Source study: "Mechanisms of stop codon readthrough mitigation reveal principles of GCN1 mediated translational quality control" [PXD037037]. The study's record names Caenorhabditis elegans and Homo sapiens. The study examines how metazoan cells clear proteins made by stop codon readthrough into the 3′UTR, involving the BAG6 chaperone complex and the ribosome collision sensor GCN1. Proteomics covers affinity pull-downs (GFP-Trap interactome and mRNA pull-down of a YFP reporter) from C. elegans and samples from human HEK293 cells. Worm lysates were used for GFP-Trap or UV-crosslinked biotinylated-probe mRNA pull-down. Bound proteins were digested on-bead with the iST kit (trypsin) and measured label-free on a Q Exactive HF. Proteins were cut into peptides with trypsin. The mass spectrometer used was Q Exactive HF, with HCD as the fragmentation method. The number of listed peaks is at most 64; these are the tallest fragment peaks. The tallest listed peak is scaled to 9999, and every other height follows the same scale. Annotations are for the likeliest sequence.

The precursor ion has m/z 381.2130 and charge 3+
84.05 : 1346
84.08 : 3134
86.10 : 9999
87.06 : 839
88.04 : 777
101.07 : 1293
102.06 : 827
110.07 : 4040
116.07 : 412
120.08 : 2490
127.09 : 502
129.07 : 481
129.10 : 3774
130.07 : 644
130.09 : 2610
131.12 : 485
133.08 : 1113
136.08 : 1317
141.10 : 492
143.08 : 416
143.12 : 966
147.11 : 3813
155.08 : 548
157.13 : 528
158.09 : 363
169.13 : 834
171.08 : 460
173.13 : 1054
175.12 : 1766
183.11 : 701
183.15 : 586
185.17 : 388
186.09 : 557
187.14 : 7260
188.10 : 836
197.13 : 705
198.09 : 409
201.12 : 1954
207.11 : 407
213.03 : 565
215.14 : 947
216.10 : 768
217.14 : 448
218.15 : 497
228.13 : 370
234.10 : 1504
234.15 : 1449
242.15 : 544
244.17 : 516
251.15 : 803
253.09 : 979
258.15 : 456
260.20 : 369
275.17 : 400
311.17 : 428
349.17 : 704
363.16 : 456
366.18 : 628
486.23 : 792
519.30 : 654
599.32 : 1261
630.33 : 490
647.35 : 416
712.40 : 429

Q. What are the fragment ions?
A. 147.11 y1+, 234.15 y2+, 349.17 y3+, 486.23 y4+, 599.32 y5+, 712.40 y6+, 215.14 b2+, 129.10 y1-H2O+, 130.09 y1-NH3+, 197.13 b2-H2O+, 311.17 b3-H2O+, 187.14 a2+, 188.10 internal-NT-CO, 198.09 internal-NT-H2O, 216.10 internal-NT, 228.13 internal-LN, 251.15 internal-LH, 253.09 internal-HD, 366.18 internal-LHD, 84.08 imm K-NH3, 86.10 imm L/I, 87.06 imm N, 88.04 imm D, 110.07 imm H

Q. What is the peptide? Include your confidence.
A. {"TLNTILHDSK": "confident, 99%"}